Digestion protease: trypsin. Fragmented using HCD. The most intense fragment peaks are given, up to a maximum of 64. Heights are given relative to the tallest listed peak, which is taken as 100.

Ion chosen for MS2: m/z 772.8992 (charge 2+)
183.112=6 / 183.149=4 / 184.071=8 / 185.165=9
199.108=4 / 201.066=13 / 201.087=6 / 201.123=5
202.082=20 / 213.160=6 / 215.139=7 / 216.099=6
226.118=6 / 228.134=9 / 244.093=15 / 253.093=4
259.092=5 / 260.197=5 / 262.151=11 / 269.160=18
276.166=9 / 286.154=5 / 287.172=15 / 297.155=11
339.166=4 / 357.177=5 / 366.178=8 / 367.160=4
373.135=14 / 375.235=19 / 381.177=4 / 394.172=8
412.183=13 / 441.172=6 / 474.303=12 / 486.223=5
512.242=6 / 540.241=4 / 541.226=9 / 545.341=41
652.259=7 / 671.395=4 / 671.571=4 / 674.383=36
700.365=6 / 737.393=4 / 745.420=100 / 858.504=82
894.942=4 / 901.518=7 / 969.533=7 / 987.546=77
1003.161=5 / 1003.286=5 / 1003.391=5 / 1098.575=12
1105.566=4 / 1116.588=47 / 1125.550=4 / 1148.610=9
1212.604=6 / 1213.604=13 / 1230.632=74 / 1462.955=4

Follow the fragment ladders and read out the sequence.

A precursor at m/z 772.8992 with charge 2+ means a neutral mass of 1543.784 Da.

y ladder as read from the C-terminus, with water plus a proton (19.018) as the base:
y2 262.151: +243.133 = perhaps D + K, or R + S (order unknown)
y3 375.235: +113.084 = L/I
y4 474.303: +99.068 = V
y5 545.341: +71.038 = A
y6 674.383: +129.042 = E
y7 745.420: +71.037 = A
y8 858.504: +113.084 = L/I
y9 987.546: +129.042 = E
y10 1116.588: +129.042 = E
y11 1230.632: +114.044 = N
Delta mass, final y ion to intact peptide (MH+): 314.16 = perhaps K + W (order unknown)

The steps fix <314.16>NEELAEAVL<243.133>, where a mass stands for residues that they leave open. I and L are not distinguished.

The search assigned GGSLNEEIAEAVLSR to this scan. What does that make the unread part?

GGSL weighs 314.159, for the gap of 314.16.
SR weighs 243.133, for the gap of 243.133.
Total: 1543.784 Da calculated, 1543.784 Da from the precursor.

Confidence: almost certain
What each peak is:
745.420,y7
858.504,y8
987.546,y9
1230.632,y11
1116.588,y10
545.341,y5
674.383,y6
202.082,b3
375.235,y3
244.093,int NE
373.135,int NEE
412.183,b5-NH3
1213.604,y11-NH3
1098.575,y10-H2O
474.303,y4
262.151,y2
297.155,b4-H2O
541.226,b6-NH3
228.134,int LN
185.165,int VL-CO
184.071,b3-H2O
969.533,y9-H2O
216.099,int NE-CO
213.160,int VL
201.087,int AE
183.112,int SL-H2O
259.092,int EE
486.223,int LNEE
201.123,int SL
357.177,int LNE
540.241,b6-H2O
339.166,int LNE-H2O